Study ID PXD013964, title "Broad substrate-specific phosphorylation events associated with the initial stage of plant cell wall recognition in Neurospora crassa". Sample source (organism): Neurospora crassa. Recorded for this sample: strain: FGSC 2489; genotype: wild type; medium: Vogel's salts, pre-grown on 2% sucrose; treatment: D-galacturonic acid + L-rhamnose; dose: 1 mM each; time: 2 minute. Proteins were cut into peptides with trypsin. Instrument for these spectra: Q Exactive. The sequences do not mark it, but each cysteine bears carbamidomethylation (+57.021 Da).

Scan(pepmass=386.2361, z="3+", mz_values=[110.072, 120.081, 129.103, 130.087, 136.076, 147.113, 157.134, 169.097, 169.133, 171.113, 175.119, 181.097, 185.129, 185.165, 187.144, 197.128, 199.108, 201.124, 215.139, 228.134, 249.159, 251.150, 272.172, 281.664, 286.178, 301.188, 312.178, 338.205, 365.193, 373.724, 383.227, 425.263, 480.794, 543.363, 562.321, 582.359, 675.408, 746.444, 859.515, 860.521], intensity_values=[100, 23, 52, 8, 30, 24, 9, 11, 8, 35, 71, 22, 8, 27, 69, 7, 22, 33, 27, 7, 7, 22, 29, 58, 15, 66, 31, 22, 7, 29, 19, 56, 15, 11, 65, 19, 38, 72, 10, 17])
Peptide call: VPTLAIHLHR (near certain, 99%)
Chemical formula: C53H89N17O12
Error: -1.0 ppm
Taxon: Neurospora crassa
Residues the ladder does not order: V1-P2
Fragment matches: 110.07 imm. H; 746.44 y6; 175.12 y1; 187.14 int TL-CO; 562.32 y4; 281.66 y4 2+; 425.26 y3; 675.41 y5; 171.11 int PT-CO; 312.18 y2; 373.72 y6 2+; 215.14 int TL; 251.15 int IH; 199.11 int PT; 338.21 y5 2+; 181.10 int PT-H2O; 383.23 int PTLA; 286.18 int TLA; 480.79 y8 2+; 859.52 y7; 157.13 int LA-CO; 185.13 int LA; 169.13 a2; 197.13 b2